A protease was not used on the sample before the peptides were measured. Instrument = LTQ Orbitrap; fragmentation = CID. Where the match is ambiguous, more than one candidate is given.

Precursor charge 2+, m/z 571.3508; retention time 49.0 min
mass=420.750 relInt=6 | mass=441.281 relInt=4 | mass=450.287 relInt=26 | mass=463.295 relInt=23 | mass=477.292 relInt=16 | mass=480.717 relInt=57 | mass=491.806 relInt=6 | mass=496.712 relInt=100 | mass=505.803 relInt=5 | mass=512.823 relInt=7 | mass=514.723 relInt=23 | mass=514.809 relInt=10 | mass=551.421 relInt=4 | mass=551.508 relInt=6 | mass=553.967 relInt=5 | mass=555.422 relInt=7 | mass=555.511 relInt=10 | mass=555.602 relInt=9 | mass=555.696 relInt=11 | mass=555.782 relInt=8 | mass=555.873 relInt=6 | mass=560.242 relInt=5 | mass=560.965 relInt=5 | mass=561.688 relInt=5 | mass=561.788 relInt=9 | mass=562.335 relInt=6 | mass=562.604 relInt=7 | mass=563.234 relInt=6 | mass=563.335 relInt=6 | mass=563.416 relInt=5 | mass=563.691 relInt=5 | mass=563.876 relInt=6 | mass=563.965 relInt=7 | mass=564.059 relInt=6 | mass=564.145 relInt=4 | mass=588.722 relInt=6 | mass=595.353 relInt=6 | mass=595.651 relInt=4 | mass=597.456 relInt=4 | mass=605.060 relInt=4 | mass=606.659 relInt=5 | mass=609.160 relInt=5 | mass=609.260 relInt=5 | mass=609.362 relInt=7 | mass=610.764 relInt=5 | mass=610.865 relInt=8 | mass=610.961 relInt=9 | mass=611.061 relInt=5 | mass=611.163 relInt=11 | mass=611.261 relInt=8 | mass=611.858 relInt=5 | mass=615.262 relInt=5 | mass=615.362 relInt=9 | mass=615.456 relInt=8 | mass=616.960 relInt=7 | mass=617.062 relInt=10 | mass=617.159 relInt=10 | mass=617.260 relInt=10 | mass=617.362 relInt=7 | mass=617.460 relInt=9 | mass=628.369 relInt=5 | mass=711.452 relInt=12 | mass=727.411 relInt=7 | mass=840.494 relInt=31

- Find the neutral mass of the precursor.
  Evaluating 2 × (m/z − 1.00728) gives 1140.687 Da.

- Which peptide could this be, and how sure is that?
  IEERKAIIGL
Assignment confidence: confident, 99%

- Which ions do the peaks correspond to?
  420.750 b(7)^2, 441.281 y(8)-18^2, 450.287 y(8)^2, 477.292 b(8)^2, 505.803 b(9)^2, 514.809 y(9)^2, 727.411 b(6), 840.494 b(7)

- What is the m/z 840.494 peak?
  You are looking at b(7) at m/z 840.494, which corresponds to the first 7 residues (IEERKAI), charge 1+.

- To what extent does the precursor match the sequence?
  +0.3 ppm, based on a calculated m/z of 571.3506.

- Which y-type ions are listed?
  y8 and y9.

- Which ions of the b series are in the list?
  b6, b7, b8 and b9.